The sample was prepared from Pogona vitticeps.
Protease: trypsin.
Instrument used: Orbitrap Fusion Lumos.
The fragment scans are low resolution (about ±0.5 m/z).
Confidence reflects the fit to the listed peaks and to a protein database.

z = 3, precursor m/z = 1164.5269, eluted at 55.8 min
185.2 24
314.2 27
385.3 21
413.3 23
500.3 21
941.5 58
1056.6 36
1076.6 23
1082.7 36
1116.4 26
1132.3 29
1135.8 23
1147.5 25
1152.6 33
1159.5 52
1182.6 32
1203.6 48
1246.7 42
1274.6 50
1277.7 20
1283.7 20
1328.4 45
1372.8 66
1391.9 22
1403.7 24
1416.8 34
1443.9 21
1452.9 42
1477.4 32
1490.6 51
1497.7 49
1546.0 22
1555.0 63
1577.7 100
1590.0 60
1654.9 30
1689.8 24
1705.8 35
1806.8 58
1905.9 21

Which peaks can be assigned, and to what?
941.5,y8
1056.6,y9
1203.6,y10
1274.6,y11
1403.7,y12
1490.6,y13
1577.7,y14
1705.8,y15
1806.8,y16
1905.9,y17
1246.7,y22++
1328.4,y23++
1452.9,y25++
1590.0,y28++
185.2,b2
314.2,b3
385.3,b4
500.3,b5
1546.0,y27-NH3++
1135.8,y30+++ or b21-H2O++

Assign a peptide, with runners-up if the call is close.
SPEADSYSYETVEQVTKSSEAFDYSSEKATR
Match probability: 0.99

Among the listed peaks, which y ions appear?
y8, y9, y10, y11, y12, y13, y14, y15, y16, y17, y22, y23, y25 and y28.

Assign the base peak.
The identity of the m/z 1577.7 peak is y14: the last 14 residues (SSEAFDYSSEKATR), charge 1+.

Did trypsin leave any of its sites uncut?
The sequence shows 2: after K17 and K28.

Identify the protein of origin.
Microtubule-associated protein 1B (MAP1B, A0A6J0TBL4), residues 1906 to 1936.